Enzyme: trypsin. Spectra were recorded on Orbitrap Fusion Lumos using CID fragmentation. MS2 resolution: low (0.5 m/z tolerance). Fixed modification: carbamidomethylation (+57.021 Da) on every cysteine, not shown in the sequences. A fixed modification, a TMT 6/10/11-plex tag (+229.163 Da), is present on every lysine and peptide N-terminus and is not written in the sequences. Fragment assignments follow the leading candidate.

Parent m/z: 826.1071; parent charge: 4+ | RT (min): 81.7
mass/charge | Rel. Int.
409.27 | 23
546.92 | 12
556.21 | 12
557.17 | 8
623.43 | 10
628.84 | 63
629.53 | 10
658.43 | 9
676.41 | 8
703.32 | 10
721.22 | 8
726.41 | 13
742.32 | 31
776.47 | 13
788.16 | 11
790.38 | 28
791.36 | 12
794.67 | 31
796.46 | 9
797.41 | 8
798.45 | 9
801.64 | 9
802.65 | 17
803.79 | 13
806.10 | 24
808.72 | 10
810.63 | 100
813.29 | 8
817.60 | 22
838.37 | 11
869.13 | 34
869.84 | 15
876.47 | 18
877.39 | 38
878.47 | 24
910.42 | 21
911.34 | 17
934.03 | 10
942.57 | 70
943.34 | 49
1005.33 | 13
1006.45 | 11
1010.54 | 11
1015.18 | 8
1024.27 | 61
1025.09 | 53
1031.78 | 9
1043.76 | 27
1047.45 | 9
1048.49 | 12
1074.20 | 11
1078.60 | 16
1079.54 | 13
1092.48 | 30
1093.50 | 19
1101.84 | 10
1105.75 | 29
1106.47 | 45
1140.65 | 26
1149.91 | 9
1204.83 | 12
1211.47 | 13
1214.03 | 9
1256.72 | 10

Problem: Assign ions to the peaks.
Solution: 409.27 y3; 556.21 y4; 703.32 y5; 790.38 y6; 877.39 y7; 1005.33 y8; 1092.48 y9; 546.92 y9(2+); 742.32 y17(3+); 876.47 b6; 1078.60 b8; 869.13 b13(2+); 942.57 b14(2+); 1024.27 b15(2+); 1105.75 b16(2+); 1256.72 b19(2+); 791.36 y6+i; 878.47 y7+i; 1006.45 y8+i; 1079.54 b8+i; 1093.50 y9+i

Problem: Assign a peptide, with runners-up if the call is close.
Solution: FVEGVDSDYHDENM[+15.9949]YYSQSSM[+15.9949]FPHR, 0.99